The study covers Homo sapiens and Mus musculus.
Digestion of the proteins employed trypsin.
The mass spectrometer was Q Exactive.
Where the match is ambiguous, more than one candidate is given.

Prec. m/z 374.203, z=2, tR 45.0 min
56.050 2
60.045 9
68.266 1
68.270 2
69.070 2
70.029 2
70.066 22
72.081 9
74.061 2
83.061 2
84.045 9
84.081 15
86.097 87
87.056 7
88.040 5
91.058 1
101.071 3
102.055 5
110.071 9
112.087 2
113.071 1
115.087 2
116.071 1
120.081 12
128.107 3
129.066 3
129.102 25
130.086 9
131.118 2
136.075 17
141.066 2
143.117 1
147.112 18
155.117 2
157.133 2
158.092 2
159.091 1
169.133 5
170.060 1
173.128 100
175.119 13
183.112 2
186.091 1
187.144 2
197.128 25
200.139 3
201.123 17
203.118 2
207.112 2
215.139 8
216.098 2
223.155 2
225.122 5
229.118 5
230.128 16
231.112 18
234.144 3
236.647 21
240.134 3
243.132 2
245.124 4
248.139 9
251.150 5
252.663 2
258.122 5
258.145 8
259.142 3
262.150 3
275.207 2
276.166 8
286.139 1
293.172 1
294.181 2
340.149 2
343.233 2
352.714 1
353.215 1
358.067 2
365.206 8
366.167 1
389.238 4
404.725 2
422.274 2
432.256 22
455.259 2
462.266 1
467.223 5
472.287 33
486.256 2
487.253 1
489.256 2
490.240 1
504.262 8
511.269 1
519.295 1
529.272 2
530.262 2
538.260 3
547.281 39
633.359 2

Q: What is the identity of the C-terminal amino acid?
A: R, that is, arginine.

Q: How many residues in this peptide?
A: The peptide is 7 residues long.

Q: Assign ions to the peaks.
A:
- a1, 60.045
- L/I immonium, 86.097
- D immonium, 88.040
- R-NH3 immonium, 112.087
- y1-NH3, 158.092
- a2, 173.128
- y1, 175.119
- b2-H2O, 183.112
- b2, 201.123
- int GLS-H2O, 240.134
- y2-NH3, 245.124
- int GLS, 258.145
- y2, 262.150
- int LDG, 286.139
- y4, 432.256
- b5, 486.256
- y5-H2O, 529.272
- y5, 547.281

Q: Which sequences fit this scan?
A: SLDGLSR
Confidence in the match: 85%
Lower-ranked matches: something else (15%)

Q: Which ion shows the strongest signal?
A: The peak at m/z 173.128 is assigned to a2, which represents the first 2 residues (SL), charge 1+, minus CO.